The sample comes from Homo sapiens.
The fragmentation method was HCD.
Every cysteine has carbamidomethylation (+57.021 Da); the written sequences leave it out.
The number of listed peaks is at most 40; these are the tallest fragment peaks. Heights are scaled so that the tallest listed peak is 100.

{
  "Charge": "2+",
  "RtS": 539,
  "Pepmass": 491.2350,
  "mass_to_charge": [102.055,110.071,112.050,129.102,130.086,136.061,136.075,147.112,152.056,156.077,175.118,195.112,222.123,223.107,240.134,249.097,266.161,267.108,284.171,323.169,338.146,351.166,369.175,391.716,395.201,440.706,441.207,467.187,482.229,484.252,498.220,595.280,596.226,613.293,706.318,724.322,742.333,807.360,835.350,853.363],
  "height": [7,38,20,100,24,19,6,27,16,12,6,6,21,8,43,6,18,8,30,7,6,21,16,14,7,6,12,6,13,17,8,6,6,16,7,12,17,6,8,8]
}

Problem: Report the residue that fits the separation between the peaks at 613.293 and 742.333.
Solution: It works out to 129.040, which fits glutamate (E) (residue mass 129.043).

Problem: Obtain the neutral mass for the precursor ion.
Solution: M = (m/z − 1.00728) × 2 = 980.455 Da.

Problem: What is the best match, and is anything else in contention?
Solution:
* (pyro)-QKEEAEHK (0.99)

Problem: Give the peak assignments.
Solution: y1-H2O 129.102; b2 240.134; imm(H) 110.071; y2 284.171; y1 147.112; y1-NH3 130.086; b3-H2O 351.166; b2-H2O 222.123; y2-H2O 266.161; y6 742.333; y4 484.252; b3 369.175; y5 613.293; precursor-H2O 2+ 482.229; y6-H2O 724.322; b7 835.350; b4 498.220; internal EH 267.108; b2-NH3 223.107; y3-H2O 395.201; imm(E) 102.055; internal EAEH 467.187; internal AEH 338.146; internal EH-H2O 249.097; y5-H2O 595.280; a7 807.360

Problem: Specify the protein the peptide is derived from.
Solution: Chromodomain-helicase-DNA-binding protein 1-like (CHD1L, Q86WJ1), residues 664 to 671.

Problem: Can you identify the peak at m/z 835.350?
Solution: The signal at m/z 835.350 corresponds to b7, namely the first 7 residues (QKEEAEH), charge 1+.